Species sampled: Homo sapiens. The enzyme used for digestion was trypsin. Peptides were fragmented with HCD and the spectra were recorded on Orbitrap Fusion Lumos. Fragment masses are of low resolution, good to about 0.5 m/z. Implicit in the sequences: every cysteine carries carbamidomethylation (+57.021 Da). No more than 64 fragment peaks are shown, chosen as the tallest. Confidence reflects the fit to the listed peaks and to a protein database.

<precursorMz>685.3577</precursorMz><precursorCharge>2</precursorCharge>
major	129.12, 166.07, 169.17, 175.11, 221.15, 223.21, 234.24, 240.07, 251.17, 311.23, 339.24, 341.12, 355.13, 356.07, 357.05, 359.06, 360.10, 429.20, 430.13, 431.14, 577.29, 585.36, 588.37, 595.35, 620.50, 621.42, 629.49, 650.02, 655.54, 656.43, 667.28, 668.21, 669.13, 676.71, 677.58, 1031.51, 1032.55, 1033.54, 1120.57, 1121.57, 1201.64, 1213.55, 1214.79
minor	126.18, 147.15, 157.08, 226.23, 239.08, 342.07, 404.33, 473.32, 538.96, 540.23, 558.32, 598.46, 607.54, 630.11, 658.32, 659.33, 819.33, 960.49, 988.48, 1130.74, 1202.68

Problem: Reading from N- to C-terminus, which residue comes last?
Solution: The residue is lysine (K).

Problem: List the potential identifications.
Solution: APAVAEENPKESK (prob. 90%)

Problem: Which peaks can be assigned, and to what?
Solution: 129.12 [y1-H2O+]; 147.15 [y1+]; 169.17 [b2+]; 234.24 [y2+]; 240.07 [b3+]; 311.23 [a4+]; 339.24 [b4+]; 473.32 [y4-H2O+]; 588.37 [y5+]; 650.02 [y12++]; 668.21 [b7+]; 669.13 [b7+ isotope]; 676.71 [parent-H2O++]; 960.49 [y8+]; 1031.51 [y9+]; 1032.55 [y9+ isotope]; 1130.74 [y10+]; 1201.64 [y11+]; 1202.68 [y11+ isotope]

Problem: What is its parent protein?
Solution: Insulin-like growth factor-binding protein 6 (IGFBP6, P24592), residues 109 to 121.